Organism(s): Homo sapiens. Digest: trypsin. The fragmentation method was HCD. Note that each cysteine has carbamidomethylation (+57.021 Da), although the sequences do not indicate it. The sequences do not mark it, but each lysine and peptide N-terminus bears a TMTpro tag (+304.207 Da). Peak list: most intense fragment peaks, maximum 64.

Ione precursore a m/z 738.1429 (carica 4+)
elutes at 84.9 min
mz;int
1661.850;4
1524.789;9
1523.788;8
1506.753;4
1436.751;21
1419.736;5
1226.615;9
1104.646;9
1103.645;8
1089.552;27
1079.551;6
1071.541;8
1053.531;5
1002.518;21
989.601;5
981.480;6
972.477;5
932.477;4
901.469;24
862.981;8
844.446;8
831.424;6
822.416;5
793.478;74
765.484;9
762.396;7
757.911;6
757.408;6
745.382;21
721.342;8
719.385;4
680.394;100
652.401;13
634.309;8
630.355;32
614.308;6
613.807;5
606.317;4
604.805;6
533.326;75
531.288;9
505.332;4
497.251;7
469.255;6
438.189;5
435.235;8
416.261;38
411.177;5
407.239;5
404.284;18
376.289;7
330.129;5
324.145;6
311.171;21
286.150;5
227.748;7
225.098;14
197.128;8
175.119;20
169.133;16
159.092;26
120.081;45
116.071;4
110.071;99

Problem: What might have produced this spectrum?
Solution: VEFLPVNWHSPLHSTGVDVDLQR - 0.99

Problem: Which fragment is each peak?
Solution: y1 (175.119); y3 (416.261); y4 (531.288); y5 (630.355); y6 (745.382); y7 (844.446); y8 (901.469); y9 (1002.518); y10 (1089.552); y11 (1226.615); y11++ (613.807); y13 (1436.751); y14 (1523.788); y14++ (762.396); b1 (404.284); b2 (533.326); b3 (680.394); b4 (793.478); b6 (989.601); b7 (1103.645); b10++ (757.408); y2-NH3 (286.150); y10-H2O (1071.541); y11-H2O++ (604.805); y13-NH3 (1419.736); y14-NH3 (1506.753); y15-NH3++ (822.416); y17-NH3++ (972.477); a1 (376.289); a2 (505.332); a3 (652.401); a4 (765.484); int PV-CO (169.133); int PV (197.128); int HS (225.098); int PVN (311.171); int WH (324.145); int DVD (330.129); int WHS (411.177); int HSPL (435.235); int NWH (438.189); int PVNW (497.251); int PVNWH (634.309); int PVNWHS (721.342); immonium H (110.071); immonium F (120.081); immonium W (159.092); y11++ isotope (614.308); b10++ isotope (757.911); b7 isotope (1104.646); y14 isotope (1524.789)

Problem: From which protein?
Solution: Triacylglycerol hydrolase DDHD2 (DDHD2, O94830), residues 265 to 287.

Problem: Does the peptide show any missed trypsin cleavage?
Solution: Count: 0.